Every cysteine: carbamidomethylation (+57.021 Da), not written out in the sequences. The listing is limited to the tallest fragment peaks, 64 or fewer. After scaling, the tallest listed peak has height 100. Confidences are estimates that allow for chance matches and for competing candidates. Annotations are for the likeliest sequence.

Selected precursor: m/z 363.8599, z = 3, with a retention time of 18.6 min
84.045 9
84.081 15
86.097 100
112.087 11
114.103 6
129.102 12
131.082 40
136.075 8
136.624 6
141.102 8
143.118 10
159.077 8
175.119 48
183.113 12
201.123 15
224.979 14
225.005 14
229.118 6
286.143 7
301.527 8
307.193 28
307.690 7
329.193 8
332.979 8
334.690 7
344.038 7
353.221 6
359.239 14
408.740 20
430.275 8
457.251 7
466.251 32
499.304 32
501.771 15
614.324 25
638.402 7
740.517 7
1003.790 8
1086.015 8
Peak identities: 175.119: y1 | 359.239: y3 | 430.275: y4 | 408.740: y7^2 | 466.251: y8^2 | 501.771: y9^2 | 159.077: b2 | 457.251: y8-H2O^2 | 131.082: a2 | 84.045: E-H2O immonium | 86.097: L/I immonium | 112.087: R-NH3 immonium
Best candidate: SADRETALAR
Reliability: very strong
Alternatives: none
Mods: none | Molecular formula: C43H76N16O17 | Precursor error: +0.4 ppm | Matched intensity: 51% | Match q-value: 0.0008 | Organism: Streptomyces peucetius

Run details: Sample from Streptomyces peucetius subsp. caesius. Proteins were digested with trypsin. Tandem mass spectra were obtained on Q Exactive HF by means of HCD fragmentation.